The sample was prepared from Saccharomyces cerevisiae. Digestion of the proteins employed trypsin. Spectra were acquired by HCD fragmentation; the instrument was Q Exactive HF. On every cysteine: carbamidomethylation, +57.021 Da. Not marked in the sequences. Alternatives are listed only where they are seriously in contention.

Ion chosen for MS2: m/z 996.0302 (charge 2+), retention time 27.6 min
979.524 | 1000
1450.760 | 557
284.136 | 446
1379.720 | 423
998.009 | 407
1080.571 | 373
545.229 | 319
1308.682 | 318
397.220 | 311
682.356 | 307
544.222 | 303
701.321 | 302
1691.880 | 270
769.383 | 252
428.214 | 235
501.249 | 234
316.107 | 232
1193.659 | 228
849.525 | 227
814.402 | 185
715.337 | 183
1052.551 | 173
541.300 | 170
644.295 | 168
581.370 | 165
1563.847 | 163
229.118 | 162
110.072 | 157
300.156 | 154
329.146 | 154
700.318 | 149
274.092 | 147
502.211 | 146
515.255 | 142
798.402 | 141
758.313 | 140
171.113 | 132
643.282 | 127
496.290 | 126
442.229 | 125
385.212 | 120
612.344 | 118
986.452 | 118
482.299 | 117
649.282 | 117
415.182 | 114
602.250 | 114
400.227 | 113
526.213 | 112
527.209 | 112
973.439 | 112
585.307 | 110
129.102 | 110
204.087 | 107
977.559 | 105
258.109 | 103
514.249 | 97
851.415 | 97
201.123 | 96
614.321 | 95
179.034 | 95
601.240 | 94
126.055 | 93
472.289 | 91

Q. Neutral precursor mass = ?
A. 1990.046 Da, obtained as 2 × (m/z − 1.00728).

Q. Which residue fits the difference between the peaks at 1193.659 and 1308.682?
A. The step is 115.023; aspartate (D) has residue mass 115.027 and matches it.

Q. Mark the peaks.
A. 585.307 [y5+], 682.356 [y6+ +P], 769.383 [y7+ +S], 979.524 [y9+ +PI], 1080.571 [y10+ +T], 1193.659 [y11+ +L], 1308.682 [y12+ +D], 1379.720 [y13+ +A], 1450.760 [y14+ +A], 1563.847 [y15+ +I], 171.113 [b2+ +VA], 300.156 [b3+ +E], 428.214 [b5+ +GA], 541.300 [b6+ +I], 612.344 [b7+ +A], 798.402 [b9+ +AD], 129.102 [y1-H2O+], 201.123 [IS internal], 229.118 [DL internal], 258.109 [AEG internal], 329.146 [AEGA internal], 385.212 [ISPS internal], 110.072 [imm. H]

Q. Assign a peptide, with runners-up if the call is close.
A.
1) VAEGAIAADLTPISPSDVHK [0.99]

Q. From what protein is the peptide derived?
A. ATP-dependent 6-phosphofructokinase subunit beta (PFK2, P16862), residues 445 to 464.

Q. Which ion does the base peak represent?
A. The ion observed at m/z 979.524 is y9+. It represents the last 9 residues (PISPSDVHK), charge 1+.